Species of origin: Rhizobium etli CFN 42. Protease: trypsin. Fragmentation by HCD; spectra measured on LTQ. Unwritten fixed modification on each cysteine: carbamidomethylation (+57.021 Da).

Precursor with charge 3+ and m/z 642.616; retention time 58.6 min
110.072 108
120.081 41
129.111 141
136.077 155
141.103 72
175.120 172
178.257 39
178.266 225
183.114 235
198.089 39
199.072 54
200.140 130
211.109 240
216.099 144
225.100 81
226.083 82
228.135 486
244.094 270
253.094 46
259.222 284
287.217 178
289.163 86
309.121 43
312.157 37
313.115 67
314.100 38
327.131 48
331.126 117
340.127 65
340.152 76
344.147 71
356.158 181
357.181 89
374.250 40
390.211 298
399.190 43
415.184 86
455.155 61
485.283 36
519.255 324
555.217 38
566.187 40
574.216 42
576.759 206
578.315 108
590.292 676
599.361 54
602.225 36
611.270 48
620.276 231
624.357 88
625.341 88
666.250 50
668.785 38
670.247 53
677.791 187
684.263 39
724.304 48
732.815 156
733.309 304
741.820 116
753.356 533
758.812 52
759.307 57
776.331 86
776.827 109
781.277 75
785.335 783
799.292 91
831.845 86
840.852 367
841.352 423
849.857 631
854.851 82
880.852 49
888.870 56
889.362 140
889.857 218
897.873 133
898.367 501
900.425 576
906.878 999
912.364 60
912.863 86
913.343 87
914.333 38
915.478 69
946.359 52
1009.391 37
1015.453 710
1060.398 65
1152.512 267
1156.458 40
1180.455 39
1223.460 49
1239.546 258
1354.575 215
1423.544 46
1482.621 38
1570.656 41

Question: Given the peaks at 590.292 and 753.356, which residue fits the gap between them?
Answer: The observed gap, 163.064, agrees with the residue mass of tyrosine (Y), 163.063.

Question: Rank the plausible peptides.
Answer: {"INESQDSHDFYAETNR": "99%"}

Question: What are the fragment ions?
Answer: 175.12 = y(1) +R, 289.16 = y(2) +N, 390.21 = y(3) +T, 519.26 = y(4) +E, 590.29 = y(5) +A, 753.36 = y(6) +Y, 900.43 = y(7) +F, 1015.45 = y(8) +D, 1152.51 = y(9) +H, 576.76 = y(9)²⁺, 1239.55 = y(10) +S, 620.28 = y(10)²⁺, 1354.58 = y(11) +D, 677.79 = y(11)²⁺, 1482.62 = y(12) +Q, 741.82 = y(12)²⁺, 785.34 = y(13)²⁺ +S, 849.86 = y(14)²⁺ +E, 906.88 = y(15)²⁺ +N, 228.14 = b(2) +IN, 357.18 = b(3) +E, 668.79 = b(11)²⁺, 611.27 = y(10)-H2O²⁺, 732.82 = y(12)-H2O²⁺, 733.31 = y(12)-NH3²⁺, 776.33 = y(13)-H2O²⁺, 776.83 = y(13)-NH3²⁺, 840.85 = y(14)-H2O²⁺, 841.35 = y(14)-NH3²⁺, 897.87 = y(15)-H2O²⁺, 898.37 = y(15)-NH3²⁺, 211.11 = b(2)-NH3, 340.15 = b(3)-NH3, 1009.39 = b(9)-NH3, 1156.46 = b(10)-NH3, 200.14 = a(2), 198.09 = int SQ-H2O, 216.10 = int SQ, 225.10 = int SH, 226.08 = int NE-H2O, 244.09 = int NE, 253.09 = int HD, 313.12 = int NES-H2O, 331.13 = int NES, 340.13 = int DSH, 455.16 = int DSHD, 110.07 = imm(H), 120.08 = imm(F), 136.08 = imm(Y)